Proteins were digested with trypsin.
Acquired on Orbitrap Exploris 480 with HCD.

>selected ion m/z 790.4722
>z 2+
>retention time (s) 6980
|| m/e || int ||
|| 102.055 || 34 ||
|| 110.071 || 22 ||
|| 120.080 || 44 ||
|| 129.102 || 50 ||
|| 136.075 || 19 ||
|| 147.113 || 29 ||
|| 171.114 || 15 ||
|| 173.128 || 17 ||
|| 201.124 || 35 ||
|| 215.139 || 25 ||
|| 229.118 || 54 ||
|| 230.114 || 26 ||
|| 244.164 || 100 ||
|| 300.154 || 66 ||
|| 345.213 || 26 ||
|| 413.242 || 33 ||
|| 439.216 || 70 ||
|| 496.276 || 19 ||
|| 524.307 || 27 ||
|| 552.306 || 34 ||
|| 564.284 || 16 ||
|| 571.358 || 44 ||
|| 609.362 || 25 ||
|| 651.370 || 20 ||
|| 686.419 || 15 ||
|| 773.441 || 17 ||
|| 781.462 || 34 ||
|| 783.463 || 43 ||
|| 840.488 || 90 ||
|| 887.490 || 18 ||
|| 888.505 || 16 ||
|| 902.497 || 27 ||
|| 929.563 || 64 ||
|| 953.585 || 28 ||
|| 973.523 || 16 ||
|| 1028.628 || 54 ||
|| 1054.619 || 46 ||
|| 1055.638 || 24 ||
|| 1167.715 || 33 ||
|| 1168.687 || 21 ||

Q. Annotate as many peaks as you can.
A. 840.488 -> y9; 300.154 -> b3; 229.118 -> b2; 129.102 -> y1-H2O; 1054.619 -> y11; 783.463 -> y8; 201.124 -> a2; 781.462 -> p-H2O^2; 1167.715 -> y12; 413.242 -> b4; 147.113 -> y1; 953.585 -> y10; 609.362 -> b6-H2O; 686.419 -> y7

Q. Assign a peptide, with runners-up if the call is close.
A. DLAILTLGPIGNIAAK [99%]